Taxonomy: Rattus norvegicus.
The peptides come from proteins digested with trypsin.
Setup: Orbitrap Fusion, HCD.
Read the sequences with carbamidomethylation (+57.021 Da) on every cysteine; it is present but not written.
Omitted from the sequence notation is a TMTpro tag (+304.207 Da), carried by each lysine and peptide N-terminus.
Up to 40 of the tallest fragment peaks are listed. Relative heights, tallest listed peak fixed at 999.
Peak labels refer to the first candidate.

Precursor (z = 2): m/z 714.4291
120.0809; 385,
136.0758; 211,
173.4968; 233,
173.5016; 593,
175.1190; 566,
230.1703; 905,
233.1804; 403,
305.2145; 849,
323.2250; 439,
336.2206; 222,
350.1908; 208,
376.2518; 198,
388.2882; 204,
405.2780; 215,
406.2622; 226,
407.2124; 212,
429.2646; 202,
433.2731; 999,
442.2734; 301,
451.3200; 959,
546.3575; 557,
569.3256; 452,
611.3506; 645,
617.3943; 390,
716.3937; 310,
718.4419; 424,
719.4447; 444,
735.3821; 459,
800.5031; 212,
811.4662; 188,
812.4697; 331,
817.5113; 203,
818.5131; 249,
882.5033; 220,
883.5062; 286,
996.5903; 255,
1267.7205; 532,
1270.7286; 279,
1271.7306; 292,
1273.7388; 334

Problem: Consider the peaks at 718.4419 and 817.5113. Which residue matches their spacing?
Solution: The residue mass of valine (V) is 99.0684, which matches the gap of 99.0694.

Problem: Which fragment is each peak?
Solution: 305.2145 tag ion, 405.2780 a1, 433.2731 b1, 451.3200 y1, 546.3575 b2, 611.3506 y2, 617.3943 b3, 718.4419 b4, 811.4662 y4, 817.5113 b5, 882.5033 y5

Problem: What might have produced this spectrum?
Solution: QLATVCK (99%)

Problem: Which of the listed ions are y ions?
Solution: y1, y2, y4 and y5.

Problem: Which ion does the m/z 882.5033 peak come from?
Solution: m/z 882.5033 corresponds to y5, i.e. the last 5 residues (ATVCK), charge 1+.

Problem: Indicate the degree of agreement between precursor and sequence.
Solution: Calc. m/z 714.4304, error -1.9 ppm.